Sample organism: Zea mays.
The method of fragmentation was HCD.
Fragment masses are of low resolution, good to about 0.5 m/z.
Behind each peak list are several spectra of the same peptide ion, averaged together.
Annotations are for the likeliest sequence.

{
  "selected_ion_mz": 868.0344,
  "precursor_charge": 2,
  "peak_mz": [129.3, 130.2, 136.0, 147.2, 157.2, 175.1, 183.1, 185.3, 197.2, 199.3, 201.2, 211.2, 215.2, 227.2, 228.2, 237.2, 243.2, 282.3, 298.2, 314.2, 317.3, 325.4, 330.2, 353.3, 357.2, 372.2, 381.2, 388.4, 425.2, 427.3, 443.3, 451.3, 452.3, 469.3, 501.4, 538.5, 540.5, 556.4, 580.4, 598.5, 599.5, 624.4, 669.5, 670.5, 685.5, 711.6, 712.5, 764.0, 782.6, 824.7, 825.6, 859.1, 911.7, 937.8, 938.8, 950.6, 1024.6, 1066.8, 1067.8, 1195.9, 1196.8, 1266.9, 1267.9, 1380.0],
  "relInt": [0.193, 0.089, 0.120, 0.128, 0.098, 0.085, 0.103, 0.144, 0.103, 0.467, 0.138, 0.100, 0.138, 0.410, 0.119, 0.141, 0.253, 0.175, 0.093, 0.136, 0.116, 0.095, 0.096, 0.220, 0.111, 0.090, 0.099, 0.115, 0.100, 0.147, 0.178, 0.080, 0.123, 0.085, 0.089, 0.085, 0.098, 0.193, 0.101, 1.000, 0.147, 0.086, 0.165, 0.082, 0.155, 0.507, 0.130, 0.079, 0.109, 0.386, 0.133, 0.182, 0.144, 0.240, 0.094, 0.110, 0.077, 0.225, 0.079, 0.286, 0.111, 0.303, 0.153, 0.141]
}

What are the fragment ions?
598.5 → y6
711.6 → y7
199.3 → a2
227.2 → b2
824.7 → y8
1266.9 → y12
1195.9 → y11
937.8 → y9
1066.8 → y10
129.3 → y1-H2O
859.1 → p-H2O^2
669.5 → b6
1267.9 → y12+i
599.5 → y6+i
911.7 → b8
1380.0 → y13
825.6 → y8+i
712.5 → y7+i
147.2 → y1
317.3 → y3
388.4 → y4
1196.8 → y11+i
540.5 → b5
938.8 → y9+i
501.4 → y5
469.3 → b4
670.5 → b6+i
1067.8 → y10+i
1024.6 → b9

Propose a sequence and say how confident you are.
- ILELAEELLLPLAAVK: very high

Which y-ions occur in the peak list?
y1, y3, y4, y5, y6, y7, y8, y9, y10, y11, y12 and y13.

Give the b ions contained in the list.
b2, b4, b5, b6, b8 and b9.

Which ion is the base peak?
Assignment for m/z 598.5: y6, i.e. the last 6 residues (PLAAVK), charge 1+.